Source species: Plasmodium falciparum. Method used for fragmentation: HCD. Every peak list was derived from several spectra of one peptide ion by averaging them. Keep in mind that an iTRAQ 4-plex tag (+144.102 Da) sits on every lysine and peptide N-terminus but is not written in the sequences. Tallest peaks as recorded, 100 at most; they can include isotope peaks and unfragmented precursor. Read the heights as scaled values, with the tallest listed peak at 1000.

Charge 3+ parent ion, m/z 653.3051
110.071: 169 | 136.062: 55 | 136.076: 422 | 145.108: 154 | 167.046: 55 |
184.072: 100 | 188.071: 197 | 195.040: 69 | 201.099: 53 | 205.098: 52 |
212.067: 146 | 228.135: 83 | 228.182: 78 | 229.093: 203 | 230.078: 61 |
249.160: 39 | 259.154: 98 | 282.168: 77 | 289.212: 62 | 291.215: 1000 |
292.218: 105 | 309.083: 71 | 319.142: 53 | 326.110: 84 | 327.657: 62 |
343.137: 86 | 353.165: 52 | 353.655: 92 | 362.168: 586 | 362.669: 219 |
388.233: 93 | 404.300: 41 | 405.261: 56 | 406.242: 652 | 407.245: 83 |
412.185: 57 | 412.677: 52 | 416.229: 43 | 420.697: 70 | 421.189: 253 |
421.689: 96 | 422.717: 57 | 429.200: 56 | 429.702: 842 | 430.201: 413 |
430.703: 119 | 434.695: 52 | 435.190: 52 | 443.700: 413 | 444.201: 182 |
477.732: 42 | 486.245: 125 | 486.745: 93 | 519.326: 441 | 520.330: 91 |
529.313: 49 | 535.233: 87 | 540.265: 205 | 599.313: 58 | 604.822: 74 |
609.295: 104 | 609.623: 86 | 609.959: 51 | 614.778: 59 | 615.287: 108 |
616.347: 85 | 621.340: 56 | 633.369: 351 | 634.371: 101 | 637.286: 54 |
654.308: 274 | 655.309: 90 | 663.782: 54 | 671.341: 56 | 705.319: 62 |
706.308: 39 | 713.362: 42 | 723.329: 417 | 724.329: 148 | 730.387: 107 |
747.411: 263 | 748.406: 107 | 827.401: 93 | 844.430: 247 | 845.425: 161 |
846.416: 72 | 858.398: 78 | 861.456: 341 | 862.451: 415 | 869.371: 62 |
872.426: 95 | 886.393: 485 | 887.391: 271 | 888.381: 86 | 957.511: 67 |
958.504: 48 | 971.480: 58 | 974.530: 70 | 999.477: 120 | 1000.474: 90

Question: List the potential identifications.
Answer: HSGNNS(ph)YINNNLDK (99%)

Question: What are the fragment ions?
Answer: 110.071 [Imm-H]; 136.076 [Imm-Y]; 145.108 [intact tag]; 201.099 [int. NN-CO]; 228.135 [int. IN]; 229.093 [int. NN]; 282.168 [b1]; 291.215 [y1]; 292.218 [y1 13C]; 319.142 [b5-NH3²⁺]; 327.657 [b5²⁺]; 343.137 [int. NNN]; 362.168 [b6-H3PO4²⁺]; 362.669 [b6-H3PO4²⁺ 13C]; 388.233 [y2-H2O]; 406.242 [y2]; 407.245 [y2 13C]; 422.717 [y6-NH3²⁺]; 443.700 [b7-H3PO4²⁺]; 444.201 [b7-H3PO4²⁺ 13C]; 519.326 [y3]; 520.330 [y3 13C]; 540.265 [b4]; 616.347 [y4-NH3]; 633.369 [y4]; 634.371 [y4 13C]; 637.286 [b5-NH3]; 723.329 [b6-H3PO4]; 724.329 [b6-H3PO4 13C]; 730.387 [y5-NH3]; 747.411 [y5]; 748.406 [y5 13C]; 844.430 [y6-NH3]; 845.425 [y6-NH3 13C]; 846.416 [y6-NH3 13C2]; 861.456 [y6]; 886.393 [b7-H3PO4]; 887.391 [b7-H3PO4 13C]; 888.381 [b7-H3PO4 13C2]; 957.511 [y7-NH3]; 958.504 [y7-NH3 13C]; 974.530 [y7]; 999.477 [b8-H3PO4]; 1000.474 [b8-H3PO4 13C]

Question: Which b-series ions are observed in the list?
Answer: b1, b4 and b5.

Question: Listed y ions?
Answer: y1, y2, y3, y4, y5, y6 and y7.